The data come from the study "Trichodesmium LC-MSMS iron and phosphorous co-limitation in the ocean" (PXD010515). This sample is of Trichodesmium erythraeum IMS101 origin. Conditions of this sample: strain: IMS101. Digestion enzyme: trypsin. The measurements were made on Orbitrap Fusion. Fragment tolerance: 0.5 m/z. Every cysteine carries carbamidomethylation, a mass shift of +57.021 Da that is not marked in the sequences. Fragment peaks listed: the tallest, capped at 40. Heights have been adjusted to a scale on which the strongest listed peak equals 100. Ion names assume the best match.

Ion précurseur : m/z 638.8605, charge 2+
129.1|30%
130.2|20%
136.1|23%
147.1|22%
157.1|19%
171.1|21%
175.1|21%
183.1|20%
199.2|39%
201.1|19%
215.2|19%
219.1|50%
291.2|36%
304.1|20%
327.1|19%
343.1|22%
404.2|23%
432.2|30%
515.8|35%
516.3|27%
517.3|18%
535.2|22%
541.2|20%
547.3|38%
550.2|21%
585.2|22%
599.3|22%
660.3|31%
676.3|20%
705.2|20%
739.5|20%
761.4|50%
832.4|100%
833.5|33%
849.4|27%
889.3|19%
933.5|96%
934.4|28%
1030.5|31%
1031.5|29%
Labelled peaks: 147.1 = y(1) | 432.2 = y(4) | 547.3 = y(5) | 660.3 = y(6) | 761.4 = y(7) | 832.4 = y(8) | 933.5 = y(9) | 1030.5 = y(10) | 515.8 = y(10) 2+ | 516.3 = b(5) | 129.1 = y(1)-H2O | 343.1 = y(3)-H2O | 599.3 = b(6)-H2O | 219.1 = a(2) | 833.5 = y(8) iso1 | 934.4 = y(9) iso1
Likeliest peptide: FVPTATIDALTK [99%]
Modifications: none | Intensity explained: 55% | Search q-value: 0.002 | Protein: Phycocyanin, beta subunit (Tery_5049, Q10UW7) | Position in protein: 18-29 | Protein's organism: Trichodesmium erythraeum | Specificity: one end was not made by the enzyme